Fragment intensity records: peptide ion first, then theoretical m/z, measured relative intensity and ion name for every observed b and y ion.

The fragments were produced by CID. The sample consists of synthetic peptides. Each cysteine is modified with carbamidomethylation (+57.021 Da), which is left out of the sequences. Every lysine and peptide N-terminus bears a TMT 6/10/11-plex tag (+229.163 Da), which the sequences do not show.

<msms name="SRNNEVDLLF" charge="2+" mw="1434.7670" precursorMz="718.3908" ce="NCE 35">
<mz>279.1703 415.7195 465.2538 473.3033 522.7672 579.3093 635.8513 701.3892 830.4318 929.5002 1044.5271 1157.6112</mz>
<abundance>10 50 20 20 999 579 759 10 20 30 40 60</abundance>
<label>"y2" "b5^2" "b6^2" "b2" "b7^2" "b8^2" "b9^2" "b4" "b5" "b6" "b7" "b8"</label>
</msms>

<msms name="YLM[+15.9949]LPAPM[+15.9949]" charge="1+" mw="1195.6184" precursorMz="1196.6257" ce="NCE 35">
<mz>393.2336 431.1959 506.3176 544.2800 653.3530 691.3154 766.4371 804.3994 863.4898 934.5269 1031.5797</mz>
<abundance>90 110 240 20 380 20 999 110 70 480 30</abundance>
<label>"b1" "y4" "b2" "y5" "b3" "y6" "b4" "y7" "b5" "b6" "b7"</label>
</msms>

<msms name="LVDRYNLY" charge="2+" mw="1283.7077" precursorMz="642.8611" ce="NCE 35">
<mz>182.0812 295.1652 343.2543 357.2290 364.6899 409.2082 422.2034 438.7607 442.3227 471.7376 495.7821 552.3242 557.3496 572.2715 713.4507 728.3726 843.3995 876.5141 942.4680 990.5570 1103.6411</mz>
<abundance>10 30 230 90 20 30 40 30 110 120 460 999 599 40 50 509 70 20 280 70 30</abundance>
<label>"y1" "y2" "b1" "b4^2" "y5^2" "y3" "y6^2" "b5^2" "b2" "y7^2" "b6^2" "b7^2" "b3" "y4" "b4" "y5" "y6" "b5" "y7" "b6" "b7"</label>
</msms>

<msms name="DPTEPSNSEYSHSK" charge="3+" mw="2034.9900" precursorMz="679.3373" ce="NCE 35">
<mz>300.6870 344.2030 345.1971 376.2757 425.7346 463.3078 490.2560 533.7720 543.2976 590.7935 600.3667 634.3094 672.3402 682.8358 687.3987 747.3571 769.3929 787.3521 830.8680 846.4073 850.4620 856.4250 970.4679 979.5046 1057.4999 1066.5366 1180.5796 1186.5425 1349.6058 1364.6644 1436.6379</mz>
<abundance>176 118 441 500 118 999 59 88 118 88 500 59 617 147 294 29 88 118 206 735 323 118 147 59 59 29 29 264 88 29 88</abundance>
<label>"y3^2" "y4^2" "b1" "y1" "y5^2" "y2" "y6^2" "y7^2" "b3" "y8^2" "y3" "y9^2" "b4" "y10^2" "y4" "y11^2" "b5" "b12^2" "b13^2" "y13^2" "y5" "b6" "b7" "y6" "b8" "y7" "y8" "b9" "b10" "y10" "b11"</label>
</msms>

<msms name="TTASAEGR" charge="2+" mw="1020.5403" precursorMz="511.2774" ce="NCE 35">
<mz>175.1190 232.1404 331.2179 361.1830 432.2656 519.2521 590.2892 661.3718 691.3369 790.4144 847.4359</mz>
<abundance>100 649 80 200 80 50 190 250 150 999 170</abundance>
<label>"y1" "y2" "b1" "y3" "b2" "y5" "y6" "b5" "y7" "b6" "b7"</label>
</msms>

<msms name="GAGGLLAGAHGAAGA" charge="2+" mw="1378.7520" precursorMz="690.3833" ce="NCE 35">
<mz>218.1135 287.1917 341.6670 346.1721 358.2288 415.2502 454.7511 472.2717 483.2310 511.7725 517.8008 546.3116 547.2911 554.2681 581.8301 585.3558 611.2896 617.3487 645.8594 698.4398 769.4769 795.4108 826.4984 897.5355 908.4948 965.5163 1022.5378 1034.5945 1091.6160 1093.5748 1162.6531</mz>
<abundance>10 10 10 20 40 40 30 70 170 40 420 699 400 100 999 170 150 859 889 90 180 40 160 470 10 10 20 90 20 50 90</abundance>
<label>"y3" "b1" "y9^2" "y5" "b2" "b3" "y11^2" "b4" "y6" "y13^2" "b10^2" "b11^2" "y14^2" "y7" "b12^2" "b5" "y8" "b13^2" "b14^2" "b6" "b7" "y10" "b8" "b9" "y11" "y12" "y13" "b10" "b11" "y14" "b12"</label>
</msms>

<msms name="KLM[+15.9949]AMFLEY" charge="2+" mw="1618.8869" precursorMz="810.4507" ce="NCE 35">
<mz>525.3162 587.4281 598.8504 655.3925 700.5121 719.9138 773.3538 1033.4733 1049.6251 1196.6936 1309.7776</mz>
<abundance>150 60 400 629 40 999 20 10 40 30 20</abundance>
<label>"b5^2" "b1" "b6^2" "b7^2" "b2" "b8^2" "y6" "y8" "b5" "b6" "b7"</label>
</msms>